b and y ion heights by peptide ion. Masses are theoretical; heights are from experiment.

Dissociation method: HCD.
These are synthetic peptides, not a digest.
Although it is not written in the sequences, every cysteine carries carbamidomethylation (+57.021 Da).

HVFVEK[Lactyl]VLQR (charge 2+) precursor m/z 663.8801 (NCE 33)
175.119/24 y1
237.135/42 b2
303.178/3 y2
384.203/4 b3
715.446/7 y5
844.489/12 y6
943.557/13 y7
1090.625/100 y8
1189.694/21 y9

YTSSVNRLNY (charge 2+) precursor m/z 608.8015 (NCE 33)
182.081/8 y1
265.118/21 b2
296.124/3 y2
518.265/1 b9^2
527.270/3 y9^2
565.309/4 y4
679.352/27 y5
778.421/16 y6
808.395/6 b7
865.453/27 y7
921.479/4 b8
952.485/100 y8
1035.522/4 b9
1053.532/21 y9

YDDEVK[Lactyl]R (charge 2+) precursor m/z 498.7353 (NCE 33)
175.119/29 y1
279.098/15 b2
375.235/20 y2
394.124/8 b3
474.303/33 y3
523.167/1 b4
603.346/29 y4
718.373/87 y5
833.400/100 y6

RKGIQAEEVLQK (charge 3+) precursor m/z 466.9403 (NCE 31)
147.113/100 y1
228.158/6 b4^2
244.166/8 y4^2
275.171/31 y2
292.187/6 b5^2
327.706/8 b6^2
342.225/8 b3
388.255/39 y3
392.227/25 b7^2
456.749/50 b8^2
487.324/25 y4
506.283/50 b9^2
529.298/6 y9^2
562.825/11 b10^2
583.367/25 b5
616.366/47 y5
626.854/11 b11^2
654.405/11 b6
745.409/44 y6
816.446/47 y7
912.490/17 b8
1011.558/8 b9
1124.642/6 b10

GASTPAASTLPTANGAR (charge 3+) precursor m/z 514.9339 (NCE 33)
129.066/6 b2
175.119/10 y1
216.098/1 b3
317.146/2 b4
414.198/2 b5
450.749/100 y9^2
494.265/5 y10^2
556.273/1 b7
643.305/7 b8
900.490/31 y9
987.522/8 y10

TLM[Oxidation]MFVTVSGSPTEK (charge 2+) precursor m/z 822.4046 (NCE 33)
147.113/34 y1
215.139/28 b2
276.155/10 y2
362.174/62 b3
474.256/100 y4
493.215/16 b4
561.288/12 y5
618.309/34 y6
705.341/68 y7
804.410/27 y8
905.457/80 y9
1004.526/54 y10
1151.594/21 y11

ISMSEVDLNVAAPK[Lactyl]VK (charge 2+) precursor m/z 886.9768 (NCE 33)
147.113/9 y1
201.123/10 b2
246.181/4 y2
332.164/3 b3
419.196/4 b4
446.297/4 y3
543.350/100 y4
548.238/3 b5
614.387/28 y5
647.307/3 b6
685.424/31 y6
762.334/5 b7
784.493/14 y7
898.536/24 y8
989.461/2 b9
1011.620/10 y9
1126.647/27 y10
1225.715/17 y11
1354.758/5 y12
1441.790/10 y13
1572.830/2 y14

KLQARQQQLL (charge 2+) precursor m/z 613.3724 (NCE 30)
132.102/5 y1
242.186/10 b2
245.186/12 y2
370.245/7 b3
373.245/3 y3
427.254/14 b7^2
441.282/2 b4
491.283/84 b8^2
547.825/100 b9^2
549.325/2 y9^2
597.383/8 b5
725.442/9 b6
785.463/7 y6
856.500/21 y7
981.559/15 b8
984.559/57 y8
1094.643/2 b9
1097.643/33 y9

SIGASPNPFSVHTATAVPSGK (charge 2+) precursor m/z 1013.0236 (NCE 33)
147.113/18 y1
201.123/11 b2
204.134/12 y2
258.145/12 b3
388.219/100 y4
699.872/14 y14^2
968.516/19 y10
1154.616/13 y12
1398.738/23 y14
1637.828/21 b17

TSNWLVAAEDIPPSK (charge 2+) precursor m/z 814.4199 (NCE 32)
147.113/2 y1
189.087/2 b2
234.145/2 y2
303.130/8 b3
331.198/10 y3
428.250/100 y4
489.209/8 b4
541.334/9 y5
602.293/3 b5
656.361/3 y6
701.362/2 b6
785.404/4 y7
856.441/6 y8
927.478/15 y9
1026.547/14 y10
1139.631/6 y11
1325.710/1 y12

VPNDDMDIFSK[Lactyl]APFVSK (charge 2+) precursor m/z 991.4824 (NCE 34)
147.113/28 y1
197.128/14 b2
234.145/41 y2
311.171/9 b3
333.213/31 y3
426.198/5 b4
480.282/10 y4
577.334/100 y5
648.372/27 y6
787.293/11 b7
848.488/12 y7
900.377/8 b8
935.520/15 y8
1047.445/8 b9
1082.588/24 y9
1195.672/7 y10
1310.699/13 y11

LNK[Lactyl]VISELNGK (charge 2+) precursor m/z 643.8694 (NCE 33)
147.113/9 y1
204.134/13 y2
228.134/24 b2
318.177/29 y3
428.250/86 b3
431.261/20 y4
527.319/12 b4
530.306/4 y9^2
560.304/11 y5
570.817/1 b10^2
587.327/2 y10^2
640.403/2 b5
647.336/65 y6
760.420/100 y7
856.477/2 b7
859.488/67 y8
1059.604/28 y9
1173.647/5 y10